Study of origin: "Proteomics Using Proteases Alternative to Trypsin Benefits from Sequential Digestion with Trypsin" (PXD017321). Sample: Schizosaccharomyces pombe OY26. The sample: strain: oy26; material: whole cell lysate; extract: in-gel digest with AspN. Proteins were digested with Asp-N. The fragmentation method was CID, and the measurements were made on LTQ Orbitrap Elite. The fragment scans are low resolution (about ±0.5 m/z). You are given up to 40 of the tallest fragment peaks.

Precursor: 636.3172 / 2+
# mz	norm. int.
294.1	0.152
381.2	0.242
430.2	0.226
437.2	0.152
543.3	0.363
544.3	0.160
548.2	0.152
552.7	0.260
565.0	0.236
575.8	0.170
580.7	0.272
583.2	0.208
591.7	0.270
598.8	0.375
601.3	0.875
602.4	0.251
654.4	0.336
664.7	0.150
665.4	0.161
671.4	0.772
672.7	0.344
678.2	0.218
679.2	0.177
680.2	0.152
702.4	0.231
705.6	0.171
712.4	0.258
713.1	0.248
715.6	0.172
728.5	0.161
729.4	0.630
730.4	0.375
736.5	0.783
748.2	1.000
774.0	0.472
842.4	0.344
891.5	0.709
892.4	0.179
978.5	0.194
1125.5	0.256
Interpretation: DKSVLQGYSFGA
Estimated probability: 0.99
Intensity explained: 46%; Bond coverage: 7 of 11; Neutral mass: 1270.620 Da
Peak labels:
294.1 y3
381.2 y4
544.3 y5
601.3 y6
729.4 y7
842.4 y8
430.2 b4
543.3 b5
671.4 b6
728.5 b7
891.5 b8
978.5 b9
1125.5 b10
602.4 y6 iso1
730.4 y7 iso1
892.4 b8 iso1